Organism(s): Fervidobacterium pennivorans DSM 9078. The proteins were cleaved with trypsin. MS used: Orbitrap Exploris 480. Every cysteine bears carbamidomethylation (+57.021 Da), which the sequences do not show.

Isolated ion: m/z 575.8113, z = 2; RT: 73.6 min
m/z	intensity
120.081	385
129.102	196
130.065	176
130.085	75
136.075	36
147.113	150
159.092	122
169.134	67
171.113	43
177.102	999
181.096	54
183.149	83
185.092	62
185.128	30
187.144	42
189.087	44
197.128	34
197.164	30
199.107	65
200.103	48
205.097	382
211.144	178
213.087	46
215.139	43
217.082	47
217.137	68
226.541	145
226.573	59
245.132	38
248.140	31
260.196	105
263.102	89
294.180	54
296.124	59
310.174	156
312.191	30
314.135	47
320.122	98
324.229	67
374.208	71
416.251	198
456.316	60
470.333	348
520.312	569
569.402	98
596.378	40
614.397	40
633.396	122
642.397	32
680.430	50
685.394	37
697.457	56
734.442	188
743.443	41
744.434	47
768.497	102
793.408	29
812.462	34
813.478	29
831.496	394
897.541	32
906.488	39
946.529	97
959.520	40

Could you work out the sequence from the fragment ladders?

The precursor has m/z 575.8113 and charge 2+, which gives a neutral mass of 1149.608 Da.

y ladder from the C-terminus, baseline water + proton = 19.018:
y1 147.113: +128.095 = K
y2 310.174: +163.061 = Y
y4 520.312: +210.138 = perhaps L/I + P (order unknown)
y5 633.396: +113.084 = L/I
y6 734.442: +101.046 = T
y7 831.496: +97.054 = P
y8 946.529: +115.033 = D
From the last y ion to the whole peptide (MH+): 204.09 = perhaps F + G (order unknown)

Starting from a proton (1.007), the b series reads from the N-terminus:
b2 205.097: +204.090 = perhaps F + G (order unknown)
b3 320.122: +115.025 = D

Putting the steps together: <204.090>DPTL<210.138>YK. This is not a full sequence. Read L as L or I.

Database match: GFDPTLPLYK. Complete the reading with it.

204.090 Da is GF, whose residues add up to 204.090.
210.138 Da is PL, whose residues add up to 210.137.
Whole peptide: calculated 1149.607 Da, measured 1149.608.

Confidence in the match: 99%
Peak annotations: {"120.08": "Imm-F", "129.10": "y1-H2O", "130.09": "y1-NH3", "136.08": "Imm-Y", "147.11": "y1", "171.11": "PT-CO internal", "177.10": "a2", "181.10": "PT-H2O internal", "183.15": "LP-CO internal", "185.09": "DP-CO internal", "187.14": "TL-CO internal", "197.13": "TL-H2O internal", "199.11": "PT internal", "205.10": "b2", "211.14": "LP internal", "213.09": "DP internal", "215.14": "TL internal", "263.10": "FD internal", "294.18": "PTL-H2O internal", "296.12": "DPT-H2O internal", "310.17": "y2", "312.19": "PTL internal", "314.14": "DPT internal", "320.12": "b3", "324.23": "LPL internal", "374.21": "PLY internal", "416.25": "y7^2", "520.31": "y4", "633.40": "y5", "685.39": "PTLPLY internal", "734.44": "y6", "813.48": "y7-H2O", "831.50": "y7", "946.53": "y8"}